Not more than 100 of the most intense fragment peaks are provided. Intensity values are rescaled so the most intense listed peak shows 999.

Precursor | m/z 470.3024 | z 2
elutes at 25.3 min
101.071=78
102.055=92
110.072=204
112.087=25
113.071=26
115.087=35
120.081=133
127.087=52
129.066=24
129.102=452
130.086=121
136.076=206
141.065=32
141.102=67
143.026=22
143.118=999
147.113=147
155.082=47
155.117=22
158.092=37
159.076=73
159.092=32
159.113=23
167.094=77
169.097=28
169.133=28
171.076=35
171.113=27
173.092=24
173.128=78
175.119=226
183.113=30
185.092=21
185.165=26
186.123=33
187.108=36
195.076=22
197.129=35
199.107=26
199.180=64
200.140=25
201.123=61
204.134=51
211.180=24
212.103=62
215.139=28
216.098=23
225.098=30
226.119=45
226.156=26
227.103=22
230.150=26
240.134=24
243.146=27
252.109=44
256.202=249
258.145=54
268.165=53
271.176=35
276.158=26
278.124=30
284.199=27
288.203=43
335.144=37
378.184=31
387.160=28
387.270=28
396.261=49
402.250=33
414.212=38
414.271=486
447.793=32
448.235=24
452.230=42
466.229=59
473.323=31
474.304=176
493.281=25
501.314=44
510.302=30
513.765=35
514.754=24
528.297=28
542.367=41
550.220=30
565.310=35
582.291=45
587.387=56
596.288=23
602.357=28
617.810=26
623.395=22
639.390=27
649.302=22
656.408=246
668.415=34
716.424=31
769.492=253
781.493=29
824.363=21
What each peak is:
* 129.10 = y1-H2O
* 130.09 = y1-NH3
* 143.12 = a1
* 147.11 = y1
* 171.11 = b1
* 256.20 = a2
* 268.17 = internal PGL
* 284.20 = b2
* 396.26 = y4-H2O
* 414.27 = y4
* 542.37 = y5
* 656.41 = y6
* 769.49 = y7
Candidates, best first:
#1 [Carbamidomethyl]-ILNKPGLK [80%]
#2 [Carbamidomethyl]-ILNKPLGK [5%]
Measured neutral mass: 938.590 Da

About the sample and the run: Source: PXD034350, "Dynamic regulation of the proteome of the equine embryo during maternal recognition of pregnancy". The specimen is from Equus caballus. Experimental condition: material: embryo (conceptus). Peptides were produced with trypsin as the protease. Acquisition details: instrument Q Exactive HF, fragmentation HCD.